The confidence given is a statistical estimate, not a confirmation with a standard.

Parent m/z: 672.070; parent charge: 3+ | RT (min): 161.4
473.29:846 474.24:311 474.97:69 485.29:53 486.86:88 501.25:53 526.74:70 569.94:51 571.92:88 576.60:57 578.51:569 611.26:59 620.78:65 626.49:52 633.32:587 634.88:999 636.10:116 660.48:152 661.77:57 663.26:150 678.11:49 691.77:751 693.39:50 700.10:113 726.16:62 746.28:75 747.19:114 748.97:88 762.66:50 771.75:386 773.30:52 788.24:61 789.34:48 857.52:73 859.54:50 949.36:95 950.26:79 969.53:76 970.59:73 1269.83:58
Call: (+229.16)-LSAVLQQWLLC(+57.02)PK(+229.16)
Certainty: 0.99
Calculated monoisotopic mass: 2013.1851 Da; Backbone bonds with an ion: 6 of 12; Protein: S1/P1 Nuclease (PAPYR_6817, A0ABQ8UEG6); Protein positions: 288-300; Species: Paratrimastix pyriformis; Observed mass: 2013.188 Da
Explained peaks: 473.29 y2; 474.24 y2 M+1; 485.29 b7++; 501.25 b3; 578.51 b8++; 633.32 y3; 634.88 b9++; 691.77 b10++; 746.28 y4; 771.75 b11++; 859.54 y5; 969.53 b7

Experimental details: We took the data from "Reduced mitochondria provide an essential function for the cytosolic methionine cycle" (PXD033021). The sample is from Paratrimastix pyriformis. Sample conditions: material: cells; tmt channels: differential centrifugation subcellular fractions (LOPIT). Digestion of the proteins employed trypsin. The instrument was Orbitrap Fusion, and the fragmentation method was CID. Fragments were measured at unit resolution, so match them within 0.5 m/z.